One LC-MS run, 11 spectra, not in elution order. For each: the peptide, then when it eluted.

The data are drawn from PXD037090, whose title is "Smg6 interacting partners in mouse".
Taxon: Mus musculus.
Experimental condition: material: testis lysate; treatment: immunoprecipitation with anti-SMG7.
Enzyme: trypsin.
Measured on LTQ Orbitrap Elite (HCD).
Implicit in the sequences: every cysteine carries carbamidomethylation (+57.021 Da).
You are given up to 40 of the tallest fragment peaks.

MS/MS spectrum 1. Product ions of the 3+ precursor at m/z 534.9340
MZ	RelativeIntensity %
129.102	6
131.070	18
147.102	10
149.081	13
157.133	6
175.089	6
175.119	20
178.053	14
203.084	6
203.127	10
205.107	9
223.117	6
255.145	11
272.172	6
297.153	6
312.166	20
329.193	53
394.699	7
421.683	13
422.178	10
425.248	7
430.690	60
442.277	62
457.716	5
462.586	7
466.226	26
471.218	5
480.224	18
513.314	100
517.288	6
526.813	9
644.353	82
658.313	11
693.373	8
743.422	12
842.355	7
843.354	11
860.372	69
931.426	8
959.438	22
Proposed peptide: KREEDSDVMALGPR - 0.99
Peak assignments:
y5: 513.314
y6: 644.353
b7: 860.372
y4: 442.277
b7++: 430.690
y3: 329.193
b8: 959.438
y1: 175.119
y3-NH3: 312.166
b8++: 480.224
b7-H2O++: 421.683
y7: 743.422
y2-NH3: 255.145
b5: 658.313
b7-NH3: 843.354
b7-NH3++: 422.178
y4-NH3: 425.248
b7-H2O: 842.355
internal MA-CO: 175.089
internal MA: 203.084
y2: 272.172
b8-H2O++: 471.218
Elution time: 13.2 minutes

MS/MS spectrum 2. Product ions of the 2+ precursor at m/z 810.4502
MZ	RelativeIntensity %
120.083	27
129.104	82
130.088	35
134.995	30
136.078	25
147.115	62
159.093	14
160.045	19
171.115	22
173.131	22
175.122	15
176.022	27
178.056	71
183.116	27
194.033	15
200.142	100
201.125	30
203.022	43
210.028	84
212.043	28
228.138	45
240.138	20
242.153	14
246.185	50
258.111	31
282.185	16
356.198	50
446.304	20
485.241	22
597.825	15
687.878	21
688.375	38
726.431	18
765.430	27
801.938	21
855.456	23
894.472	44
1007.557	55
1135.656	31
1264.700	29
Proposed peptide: NLQEKLESTMSLVK - 0.90
Peak assignments:
a2: 200.142
y1-H2O: 129.104
y1: 147.115
y9: 1007.557
b3: 356.198
y2: 246.185
b2: 228.138
y8: 894.472
y12-NH3++: 688.375
y1-NH3: 130.088
y10: 1135.656
internal QE: 258.111
internal SL: 201.125
y11: 1264.700
y7: 765.430
internal SL-H2O: 183.116
internal SL-CO: 173.131
b4: 485.241
y12-H2O++: 687.878
prec-NH3++: 801.938
y4: 446.304
b6: 726.431
internal LQ: 242.153
Elution time: 23.4 minutes

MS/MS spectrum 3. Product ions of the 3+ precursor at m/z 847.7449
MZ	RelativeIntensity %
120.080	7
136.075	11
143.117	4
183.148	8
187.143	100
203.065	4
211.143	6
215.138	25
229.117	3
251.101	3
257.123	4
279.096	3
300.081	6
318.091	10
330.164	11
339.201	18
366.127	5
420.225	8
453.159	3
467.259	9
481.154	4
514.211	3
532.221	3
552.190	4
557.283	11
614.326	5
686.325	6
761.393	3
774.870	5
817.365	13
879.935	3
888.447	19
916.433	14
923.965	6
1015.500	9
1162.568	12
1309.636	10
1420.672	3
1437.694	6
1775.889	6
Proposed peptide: TLDSDYAPLQQFFVVMEHCLK - 0.99
Peak assignments:
a2: 187.143
b2: 215.138
y14++: 888.447
internal PLQ: 339.201
y7: 916.433
y6: 817.365
y9: 1162.568
y4: 557.283
b3: 330.164
imm(Y): 136.075
internal DSD: 318.091
y10: 1309.636
y8: 1015.500
internal PLQQ: 467.259
y3: 420.225
internal PL-CO: 183.148
imm(F): 120.080
y5: 686.325
internal DSD-H2O: 300.081
y15++: 923.965
internal PL: 211.143
y11: 1437.694
y14: 1775.889
internal SDY: 366.127
internal PLQQF: 614.326
y12-NH3++: 774.870
internal DS: 203.065
internal QQ: 257.123
internal DSDY: 481.154
b5-H2O: 514.211
b5: 532.221
internal PLQQFF: 761.393
y14-NH3++: 879.935
internal LD: 229.117
y11-NH3: 1420.672
internal DY-CO: 251.101
internal DY: 279.096
Elution time: 36.0 minutes

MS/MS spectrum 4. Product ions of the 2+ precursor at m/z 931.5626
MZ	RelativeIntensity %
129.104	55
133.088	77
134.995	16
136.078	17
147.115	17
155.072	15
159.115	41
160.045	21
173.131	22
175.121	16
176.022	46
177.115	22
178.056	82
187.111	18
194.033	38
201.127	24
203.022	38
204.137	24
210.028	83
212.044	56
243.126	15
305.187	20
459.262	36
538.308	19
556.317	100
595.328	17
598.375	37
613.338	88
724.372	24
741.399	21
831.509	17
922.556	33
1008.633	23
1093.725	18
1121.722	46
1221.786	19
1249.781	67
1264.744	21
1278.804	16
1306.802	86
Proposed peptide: TVLQRPLSLIQGPPGTGK - 0.90
Peak assignments:
y6: 556.317
y7: 613.338
b12: 1306.802
b11: 1249.781
y1-H2O: 129.104
b10: 1121.722
b5: 598.375
y5: 459.262
prec-H2O++: 922.556
y2: 204.137
y8-NH3: 724.372
b2: 201.127
b9: 1008.633
a2: 173.131
y8: 741.399
y13: 1264.744
y3: 305.187
y6-H2O: 538.308
a11: 1221.786
y2-NH3: 187.111
a10: 1093.725
y7-H2O: 595.328
y1: 147.115
a12: 1278.804
Elution time: 21.5 minutes

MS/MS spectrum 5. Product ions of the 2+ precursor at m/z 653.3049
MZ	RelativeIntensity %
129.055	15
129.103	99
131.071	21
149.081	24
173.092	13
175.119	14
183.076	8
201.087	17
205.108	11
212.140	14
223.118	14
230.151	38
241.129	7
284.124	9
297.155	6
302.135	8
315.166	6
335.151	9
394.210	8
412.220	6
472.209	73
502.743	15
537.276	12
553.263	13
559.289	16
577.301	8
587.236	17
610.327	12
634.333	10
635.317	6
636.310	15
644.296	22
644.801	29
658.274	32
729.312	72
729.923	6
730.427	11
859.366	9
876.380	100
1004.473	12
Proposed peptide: EATKFAADHCR - 0.99
Peak assignments:
y7: 876.380
y3: 472.209
y6: 729.312
internal TK: 230.151
y5: 658.274
prec-H2O++ isotope: 644.801
prec-H2O++: 644.296
y4: 587.236
b2: 201.087
b5-H2O: 559.289
y8++: 502.743
y1: 175.119
internal TK-H2O: 212.140
a2: 173.092
y9++: 553.263
y8: 1004.473
b3-H2O: 284.124
y2: 335.151
b2-H2O: 183.076
b5: 577.301
b3: 302.135
b4-H2O: 412.220
Elution time: 6.8 minutes

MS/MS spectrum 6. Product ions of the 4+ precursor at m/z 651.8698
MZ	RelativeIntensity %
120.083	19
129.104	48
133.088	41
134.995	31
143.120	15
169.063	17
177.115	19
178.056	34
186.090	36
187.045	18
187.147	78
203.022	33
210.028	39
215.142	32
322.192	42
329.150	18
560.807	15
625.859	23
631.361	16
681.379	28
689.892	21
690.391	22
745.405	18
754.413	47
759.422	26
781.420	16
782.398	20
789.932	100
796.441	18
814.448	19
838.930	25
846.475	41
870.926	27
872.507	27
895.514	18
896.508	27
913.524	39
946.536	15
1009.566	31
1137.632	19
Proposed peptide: ANATNKLTVIAEQIQHLQEQARK - 0.90
Peak assignments:
y13++: 789.932
internal LT-CO: 187.147
y1-H2O: 129.104
y12++: 754.413
y14++: 846.475
b9: 913.524
b2: 186.090
internal LT: 215.142
y8: 1009.566
y11-NH3++: 681.379
y7: 872.507
y6: 759.422
y10++: 625.859
y11++ isotope: 690.391
y11++: 689.892
b8: 814.448
y9: 1137.632
internal AEQ: 329.150
y12-H2O++: 745.405
b8-H2O: 796.441
b9-H2O: 895.514
b2-NH3: 169.063
y13-NH3++: 781.420
y5: 631.361
y16++: 946.536
y9-NH3++: 560.807
Elution time: 23.7 minutes

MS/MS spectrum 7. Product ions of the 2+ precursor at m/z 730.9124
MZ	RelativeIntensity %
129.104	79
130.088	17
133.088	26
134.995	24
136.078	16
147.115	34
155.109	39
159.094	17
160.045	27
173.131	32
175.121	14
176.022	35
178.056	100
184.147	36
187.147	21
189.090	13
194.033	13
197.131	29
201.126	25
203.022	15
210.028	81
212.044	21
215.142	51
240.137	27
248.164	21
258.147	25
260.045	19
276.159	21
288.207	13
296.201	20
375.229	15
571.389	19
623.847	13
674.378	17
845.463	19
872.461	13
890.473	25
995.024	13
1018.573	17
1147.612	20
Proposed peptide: LTVEKSELWVEK - 0.90
Peak assignments:
y1-H2O: 129.104
b2: 215.142
y1: 147.115
b2-H2O: 197.131
y7: 890.473
y2-H2O: 258.147
a2: 187.147
y2: 276.159
y9: 1147.612
b3-H2O: 296.201
y11++: 674.378
y1-NH3: 130.088
y8: 1018.573
imm(W): 159.094
y3: 375.229
y10++: 623.847
y7-H2O: 872.461
Elution time: 18.5 minutes

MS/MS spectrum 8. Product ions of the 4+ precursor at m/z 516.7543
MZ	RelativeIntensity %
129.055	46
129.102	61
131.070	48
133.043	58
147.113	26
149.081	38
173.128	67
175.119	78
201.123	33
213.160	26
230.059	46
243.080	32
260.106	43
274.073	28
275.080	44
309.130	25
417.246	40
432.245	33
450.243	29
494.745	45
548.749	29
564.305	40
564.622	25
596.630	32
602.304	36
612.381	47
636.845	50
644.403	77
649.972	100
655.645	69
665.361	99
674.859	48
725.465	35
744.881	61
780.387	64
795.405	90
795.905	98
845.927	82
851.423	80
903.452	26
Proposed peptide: VCNTTTDRKHADTFLER - 0.99
Peak assignments:
y5: 665.361
y13++ isotope: 795.905
y13++: 795.405
y14++: 845.927
y7: 851.423
y1: 175.119
y16+++: 655.645
y6: 780.387
y12++: 744.881
imm(C(cam)): 133.043
y10++: 636.845
y8++: 494.745
internal CN: 275.080
b2: 260.106
y3: 417.246
y15+++: 602.304
Elution time: 10.8 minutes

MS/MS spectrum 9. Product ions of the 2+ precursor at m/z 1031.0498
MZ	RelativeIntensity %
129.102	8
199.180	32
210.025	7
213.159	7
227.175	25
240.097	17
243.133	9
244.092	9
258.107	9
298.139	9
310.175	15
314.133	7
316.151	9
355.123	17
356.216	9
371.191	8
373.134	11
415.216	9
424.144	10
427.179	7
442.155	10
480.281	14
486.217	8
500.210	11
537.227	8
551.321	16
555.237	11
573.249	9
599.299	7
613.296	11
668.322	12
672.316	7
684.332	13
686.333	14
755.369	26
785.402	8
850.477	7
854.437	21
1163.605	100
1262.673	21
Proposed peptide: IIEQDSLVPSEWLAAVYK - 0.99
Peak assignments:
y10: 1163.605
a2: 199.180
b2: 227.175
y11: 1262.673
internal EQ-H2O: 240.097
internal EQD-H2O: 355.123
y5: 551.321
y2: 310.175
y4: 480.281
b6: 686.333
internal PSEWLA: 684.332
b6-H2O: 668.322
internal PSEWL: 613.296
internal EQD: 373.134
internal PSEW: 500.210
internal IE: 243.133
b3: 356.216
internal DSL-H2O: 298.139
internal DSL: 316.151
internal EQ: 258.107
internal QD: 244.092
internal DSLV: 415.216
internal IEQ: 371.191
internal IEQD: 486.217
y1-H2O: 129.102
internal PSE: 314.133
b5: 599.299
y7: 850.477
internal LV: 213.159
Elution time: 31.5 minutes

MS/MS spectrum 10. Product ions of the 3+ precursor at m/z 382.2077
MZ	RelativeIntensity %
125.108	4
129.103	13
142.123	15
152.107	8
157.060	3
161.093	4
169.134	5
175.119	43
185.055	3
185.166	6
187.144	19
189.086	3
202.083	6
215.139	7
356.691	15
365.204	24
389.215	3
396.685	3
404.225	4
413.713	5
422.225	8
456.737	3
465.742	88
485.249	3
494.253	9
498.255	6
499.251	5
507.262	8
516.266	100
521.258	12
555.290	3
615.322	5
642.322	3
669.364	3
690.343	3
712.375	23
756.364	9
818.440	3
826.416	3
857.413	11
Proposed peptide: LTSNPSRVDR - 0.99
Peak assignments:
y9++: 516.266
y8++: 465.742
y1: 175.119
y6++: 365.204
y6-NH3: 712.375
a2: 187.144
y6-NH3++: 356.691
y9-H2O++: 507.262
y7++: 422.225
b2: 215.139
internal SN: 202.083
y5-NH3: 615.322
y7-NH3++: 413.713
internal TS-CO: 161.093
y8-H2O++: 456.737
internal PSRVD: 555.290
y3: 389.215
y7-NH3: 826.416
internal TS: 189.086
Elution time: 6.9 minutes

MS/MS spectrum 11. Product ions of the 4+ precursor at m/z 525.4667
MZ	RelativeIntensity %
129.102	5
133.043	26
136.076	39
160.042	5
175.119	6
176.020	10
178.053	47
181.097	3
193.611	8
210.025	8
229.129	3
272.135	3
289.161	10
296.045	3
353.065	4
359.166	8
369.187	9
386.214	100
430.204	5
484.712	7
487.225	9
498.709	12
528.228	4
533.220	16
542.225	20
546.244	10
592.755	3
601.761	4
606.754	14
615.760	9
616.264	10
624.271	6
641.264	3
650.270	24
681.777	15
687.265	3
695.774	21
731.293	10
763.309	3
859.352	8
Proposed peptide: RSDAGEDAGHSFCYCPGGR - 0.99
Peak assignments:
y4: 386.214
imm(Y): 136.076
imm(C(cam)): 133.043
b13++: 695.774
b11++: 542.225
b11-H2O++: 533.220
b12-H2O++: 606.754
b10++: 498.709
b7: 731.293
b6: 616.264
y3: 289.161
y5: 546.244
b5: 487.225
b12++: 615.760
y4-NH3: 369.187
b9: 859.352
b3: 359.166
y4++: 193.611
y1: 175.119
b4: 430.204
y3-NH3: 272.135
b13-NH3++: 687.265
Elution time: 12.1 minutes